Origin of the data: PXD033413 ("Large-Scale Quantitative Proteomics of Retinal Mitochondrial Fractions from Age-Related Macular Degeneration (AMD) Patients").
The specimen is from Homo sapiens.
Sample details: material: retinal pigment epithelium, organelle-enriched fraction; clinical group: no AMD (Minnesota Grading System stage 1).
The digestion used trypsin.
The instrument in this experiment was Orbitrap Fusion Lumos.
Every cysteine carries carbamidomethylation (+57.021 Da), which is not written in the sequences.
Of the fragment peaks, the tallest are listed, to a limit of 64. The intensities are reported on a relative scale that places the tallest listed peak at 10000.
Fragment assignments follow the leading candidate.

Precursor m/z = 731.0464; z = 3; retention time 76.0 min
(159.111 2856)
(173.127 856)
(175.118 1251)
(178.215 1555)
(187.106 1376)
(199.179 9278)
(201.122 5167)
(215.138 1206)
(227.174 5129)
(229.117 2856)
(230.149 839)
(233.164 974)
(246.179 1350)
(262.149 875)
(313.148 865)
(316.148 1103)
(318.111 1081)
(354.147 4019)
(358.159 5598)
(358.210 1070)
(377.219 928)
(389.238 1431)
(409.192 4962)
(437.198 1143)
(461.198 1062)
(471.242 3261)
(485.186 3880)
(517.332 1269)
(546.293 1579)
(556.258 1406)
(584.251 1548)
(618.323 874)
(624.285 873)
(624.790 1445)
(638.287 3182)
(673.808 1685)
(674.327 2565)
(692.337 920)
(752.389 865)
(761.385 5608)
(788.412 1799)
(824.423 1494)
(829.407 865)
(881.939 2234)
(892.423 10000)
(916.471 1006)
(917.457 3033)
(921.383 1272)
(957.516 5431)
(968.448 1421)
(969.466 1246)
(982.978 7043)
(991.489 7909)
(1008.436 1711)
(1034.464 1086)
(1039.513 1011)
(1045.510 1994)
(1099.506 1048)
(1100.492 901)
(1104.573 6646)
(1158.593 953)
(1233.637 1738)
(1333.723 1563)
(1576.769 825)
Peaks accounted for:
* 389.238 = y3
* 517.332 = y4
* 957.516 = y8
* 1104.573 = y9
* 1333.723 = y11
* 824.423 = y15++
* 881.939 = y16++
* 917.457 = y17++
* 982.978 = y18++
* 1039.513 = y19++
* 227.174 = b2
* 358.210 = b3
* 199.179 = a2
* 318.111 = int MAD
Sequence: ILMADADGATKFPDVEKLEK
Posterior probability: 99%
PTMs: none
Chemical formula: C97H159N23O32S
Cleavages seen: 10 of 19
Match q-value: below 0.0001
Species: Homo sapiens
Order not fixed by the main ion series: A6-A9, T10-K11, P13-E16, L18-K20